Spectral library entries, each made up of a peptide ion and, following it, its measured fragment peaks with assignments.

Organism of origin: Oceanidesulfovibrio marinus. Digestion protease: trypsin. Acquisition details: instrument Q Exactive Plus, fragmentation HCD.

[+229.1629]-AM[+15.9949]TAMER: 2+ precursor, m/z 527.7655
110.072	2
112.087	2 <R-NH3 immonium>
116.071	1
133.061	1
158.092	3 <y1-NH3>
175.119	17 <y1>
203.183	1
220.869	4
230.170	7 <intact tag>
247.197	1
248.180	2
269.124	2
273.212	2 <a1>
287.135	1 <y2-NH3>
301.206	2 <b1>
301.243	1
329.238	1
331.242	2
451.747	1
473.755	1
482.253	3
495.264	5
495.305	19
495.733	2
495.766	100 <precursor-CH4SO++>
506.240	2 <y4>
509.298	3
520.253	2
549.289	1 <b3>
556.330	2 <b4-CH4SO>
590.262	1 <y5-NH3>
607.288	1 <y5>
615.256	1
620.329	2 <b4>
687.369	2 <b5-CH4SO>
690.328	1 <y6-CH4SO>
761.365	1
816.414	2 <b6-CH4SO>
832.400	3
834.398	3
896.398	1
898.410	1
Conf.: high

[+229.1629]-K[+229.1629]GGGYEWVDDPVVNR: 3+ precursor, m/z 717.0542
110.071	4
115.087	2
120.081	3
136.076	4 <Y immonium>
150.102	8
158.092	2 <y1-NH3>
159.091	5 <W immonium>
175.119	20 <y1>
178.097	6
197.128	2 <PV internal>
226.118	4
230.170	9 <intact tag>
248.180	13
272.135	4 <y2-NH3>
289.161	3 <y2>
294.217	2 <b1++>
315.259	3
332.160	2
343.254	13
354.176	3
371.202	2 <y3-NH3>
376.275	3
379.749	3 <b4++>
388.230	2 <y3>
447.283	5
461.281	6 <b5++>
511.805	8
525.301	2
525.802	33 <b6++>
567.324	4 <y5-NH3>
584.351	100 <y5>
603.368	2
604.844	8
618.341	2
618.842	25 <b7++>
633.326	7
646.411	2
665.326	4
668.292	3
668.376	11 <b8++>
674.407	10
684.892	3
689.380	2
695.671	19
699.377	11 <y6>
711.052	5 <precursor-H2O+++>
725.889	22 <b9++>
774.394	2 <b10-H2O++>
782.899	6
783.403	77 <b10++>
796.347	5
814.405	8 <y7>
820.357	4
831.930	2 <b11++>
832.433	2 <b11++ isotope>
853.428	5
881.462	3 <b12++>
913.473	4 <y8>
954.456	3
996.012	5
996.513	8
1050.597	4 <b6>
1099.551	4 <y9>
1408.671	3
Conf.: high

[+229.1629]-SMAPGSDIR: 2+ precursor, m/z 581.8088
110.072	2
112.087	1 <R-NH3 immonium>
115.087	2
120.081	2
156.113	2
158.092	3 <y1-NH3>
167.055	1
175.119	16 <y1>
175.156	1
176.159	1
188.159	1
213.087	2
230.170	15 <intact tag>
248.181	6
271.176	4 <y2-NH3>
288.203	100 <y2>
317.202	5 <b1>
339.129	1
357.068	2
357.140	3 <PGSD internal>
359.066	1
376.275	4
377.237	2
378.242	3
420.248	1 <a2>
447.312	3
448.242	9 <b2>
469.255	2
491.285	3 <a3>
506.300	2
517.315	2
518.275	1
518.350	2
519.279	20 <b3>
524.782	2
528.823	1
550.309	2
550.857	3
564.305	3
572.802	3 <precursor-H2O++>
589.385	2
644.336	3 <y6>
673.355	1 <b5>
715.372	1 <y7>
736.401	1
737.411	1
760.386	2 <b6>
803.429	1
811.853	1
846.411	1 <y8>
857.405	2 <b7-H2O>
874.411	1
875.413	39 <b7>
933.448	2
988.498	1 <b8>
1004.482	4
1005.480	4
Conf.: high

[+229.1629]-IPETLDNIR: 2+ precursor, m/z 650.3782
102.055	6 <E immonium>
106.386	3
110.071	14
120.081	8
136.076	17
158.092	5 <y1-NH3>
162.589	2
173.150	6
175.119	29 <y1>
175.156	4
176.159	5
188.160	3
199.107	3 <PE-CO internal>
227.102	3 <PE internal>
230.170	91 <intact tag>
248.180	23
271.176	3 <y2-NH3>
288.202	4 <y2>
314.255	3
315.259	66 <a1>
339.184	3
342.250	4
343.254	100 <b1>
355.068	3
359.027	9
376.275	5
385.218	4 <y3-NH3>
402.245	42 <y3>
429.088	2
479.253	3 <y8++>
505.295	4
531.261	11
547.833	9
548.335	13
556.260	3 <PETLD internal>
569.349	6 <b3>
592.333	3
616.363	2
616.865	4
618.374	25
628.365	4
630.326	8
641.374	4 <precursor-H2O++>
641.867	3 <precursor-NH3++>
666.899	3
670.395	5 <b4>
677.361	13
729.401	6
731.403	12 <y6>
783.477	3 <b5>
858.442	4
859.441	5
860.448	5 <y7>
898.508	14 <b6>
940.464	3 <y8-NH3>
957.499	98 <y8>
1012.551	7 <b7>
1070.581	4
1125.627	2 <b8>
1141.620	5
1142.629	8
1143.625	8
1144.632	9
1151.546	3
Conf.: high

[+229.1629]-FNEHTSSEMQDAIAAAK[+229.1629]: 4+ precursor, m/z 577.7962
110.071	18 <H immonium>
115.087	18 <AA-CO internal>
120.081	16 <F immonium>
136.075	4
143.081	24 <AA internal>
149.045	6
156.076	7
157.133	8 <AI-CO internal>
167.055	11
175.119	16
185.128	5 <AI internal>
220.477	4
220.497	4
221.084	13
222.084	7
224.159	4 <y2++>
230.170	19 <intact tag>
239.094	38
240.095	18
244.092	4 <NE internal>
248.180	40
262.118	4
272.686	5
281.050	4
285.009	13
286.009	9
286.150	4
299.061	24
345.975	4
355.069	66
356.070	100
373.080	5
374.081	6
376.275	76 <y1>
377.192	4
415.036	5
416.037	12
418.994	6
419.994	11
447.312	86 <y2>
512.559	6
518.349	59 <y3>
544.365	16
545.293	5
555.979	6
556.300	5
556.953	6
561.276	4
581.271	10 <b8++>
589.386	52 <y4>
629.269	4
630.338	4
636.354	4
646.793	9 <b9++>
710.820	7 <b10++>
730.319	6
759.326	6 <b11-H2O++>
759.825	7 <b11-NH3++>
768.334	55 <b11++>
789.855	9
794.847	7 <b12-H2O++>
795.342	8 <b12-NH3++>
803.853	63 <b12++>
860.397	10 <b13++>
Conf.: high

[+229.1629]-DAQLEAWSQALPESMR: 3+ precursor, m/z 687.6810
101.071	4 <Q immonium>
102.055	9 <E immonium>
110.071	3
120.081	3
132.081	4
155.081	6
159.091	100 <W immonium>
175.119	12 <y1>
187.086	8
200.103	4 <AQ internal>
216.098	13 <SQ internal>
227.102	3 <PE internal>
230.129	3 <AW-CO internal>
230.170	11 <intact tag>
242.113	5
243.133	5 <LE internal>
248.180	5
258.123	7 <AW internal>
272.650	3
274.118	3 <WS internal>
287.134	11 <SQA internal>
299.134	2
310.147	12 <y5++>
314.134	3 <PES internal>
329.192	7
343.253	3
345.196	3 <b1>
361.025	3
361.197	25
376.275	7
393.190	11 <y3>
393.713	17
416.233	4 <b2>
429.231	9
431.087	2
457.222	4
522.233	3 <y4>
522.273	7
544.292	28 <b3>
565.788	4
602.259	6 <y5-NH3>
619.286	75 <y5>
621.284	2
657.377	20 <b4>
665.335	12
732.370	28 <y6>
758.425	3 <a5>
761.358	5
786.419	34 <b5>
803.407	27 <y7>
829.464	3 <a6>
856.456	3
857.456	63 <b6>
889.415	4
914.441	3 <y8-NH3>
931.466	13 <y8>
983.500	5
1001.496	4
1018.498	22 <y9>
1043.534	7 <b7>
1112.555	2 <b8-H2O>
1130.567	3 <b8>
1204.576	4 <y10>
1276.582	3
Conf.: high